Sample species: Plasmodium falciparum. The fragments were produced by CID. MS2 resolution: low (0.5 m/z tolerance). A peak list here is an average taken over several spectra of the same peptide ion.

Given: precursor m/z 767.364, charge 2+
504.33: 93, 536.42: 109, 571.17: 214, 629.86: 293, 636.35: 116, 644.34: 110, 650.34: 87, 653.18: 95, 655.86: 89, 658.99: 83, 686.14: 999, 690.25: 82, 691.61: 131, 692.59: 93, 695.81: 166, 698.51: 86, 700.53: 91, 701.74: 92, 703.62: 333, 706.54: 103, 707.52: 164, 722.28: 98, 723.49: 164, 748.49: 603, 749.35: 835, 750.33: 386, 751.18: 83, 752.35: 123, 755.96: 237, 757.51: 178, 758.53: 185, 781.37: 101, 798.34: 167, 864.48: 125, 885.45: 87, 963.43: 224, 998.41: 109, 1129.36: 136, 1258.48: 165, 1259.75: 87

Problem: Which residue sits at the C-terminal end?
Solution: Residue: glycine (G).

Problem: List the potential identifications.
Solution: NNNDLVQSIMELSG, near certain

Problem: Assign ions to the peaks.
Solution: {"571.17": "b5", "653.18": "b6-NH3", "758.53": "p-H2O²⁺", "781.37": "b7-NH3", "798.34": "b7", "864.48": "y8", "885.45": "b8", "963.43": "y9", "998.41": "b9", "1129.36": "b10", "1258.48": "b11"}

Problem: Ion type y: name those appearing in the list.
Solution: y8 and y9.

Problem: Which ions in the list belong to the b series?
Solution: b5, b7, b8, b9, b10 and b11.

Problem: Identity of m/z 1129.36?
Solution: m/z 1129.36 is identified as b10, representing the first 10 residues (NNNDLVQSIM), charge 1+.